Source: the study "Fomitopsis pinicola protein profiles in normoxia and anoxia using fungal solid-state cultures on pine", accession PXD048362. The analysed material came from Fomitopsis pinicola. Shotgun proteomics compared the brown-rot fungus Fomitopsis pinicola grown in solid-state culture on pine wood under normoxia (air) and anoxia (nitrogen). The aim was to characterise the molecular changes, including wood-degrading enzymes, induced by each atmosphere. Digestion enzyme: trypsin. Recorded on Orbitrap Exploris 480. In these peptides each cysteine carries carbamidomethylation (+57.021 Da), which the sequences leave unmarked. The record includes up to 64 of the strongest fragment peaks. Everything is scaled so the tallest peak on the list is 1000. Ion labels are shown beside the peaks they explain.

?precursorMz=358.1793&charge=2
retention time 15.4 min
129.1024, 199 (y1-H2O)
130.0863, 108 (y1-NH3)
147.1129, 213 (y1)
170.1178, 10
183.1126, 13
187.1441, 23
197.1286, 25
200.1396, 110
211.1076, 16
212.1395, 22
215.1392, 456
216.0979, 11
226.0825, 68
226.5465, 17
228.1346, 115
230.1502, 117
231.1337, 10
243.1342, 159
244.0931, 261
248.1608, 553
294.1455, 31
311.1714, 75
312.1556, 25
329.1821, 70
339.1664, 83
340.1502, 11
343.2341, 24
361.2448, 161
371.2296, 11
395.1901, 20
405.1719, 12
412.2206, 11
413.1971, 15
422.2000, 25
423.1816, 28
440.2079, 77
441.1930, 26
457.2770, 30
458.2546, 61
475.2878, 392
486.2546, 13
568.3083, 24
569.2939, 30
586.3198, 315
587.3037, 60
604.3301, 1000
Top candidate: GGPNGWK (confidence 60%)